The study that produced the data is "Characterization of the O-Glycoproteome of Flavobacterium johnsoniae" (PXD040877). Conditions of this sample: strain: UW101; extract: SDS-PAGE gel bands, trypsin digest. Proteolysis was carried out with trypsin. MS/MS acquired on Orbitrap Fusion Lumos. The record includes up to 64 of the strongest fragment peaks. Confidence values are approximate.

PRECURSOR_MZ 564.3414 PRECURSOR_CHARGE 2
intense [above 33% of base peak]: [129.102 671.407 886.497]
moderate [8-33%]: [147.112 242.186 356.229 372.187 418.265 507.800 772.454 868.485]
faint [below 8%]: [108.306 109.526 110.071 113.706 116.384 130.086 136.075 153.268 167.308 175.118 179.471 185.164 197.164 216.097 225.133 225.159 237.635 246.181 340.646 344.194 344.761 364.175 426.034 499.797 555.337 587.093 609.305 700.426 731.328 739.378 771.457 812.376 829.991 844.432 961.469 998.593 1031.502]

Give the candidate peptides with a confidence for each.
1. LKNTPGVTAVK (99%)

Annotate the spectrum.
  129.10 y1-H2O
  130.09 y1-NH3
  147.11 y1
  216.10 internal-NT
  225.16 b2-NH3
  242.19 b2
  246.18 y2
  344.19 internal-KNT
  356.23 b3
  418.27 y4
  507.80 y10++
  555.34 prec-H2O++
  671.41 y7
  772.45 y8
  868.49 y9-H2O
  886.50 y9

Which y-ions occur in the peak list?
y1, y2, y4, y7, y8, y9 and y10.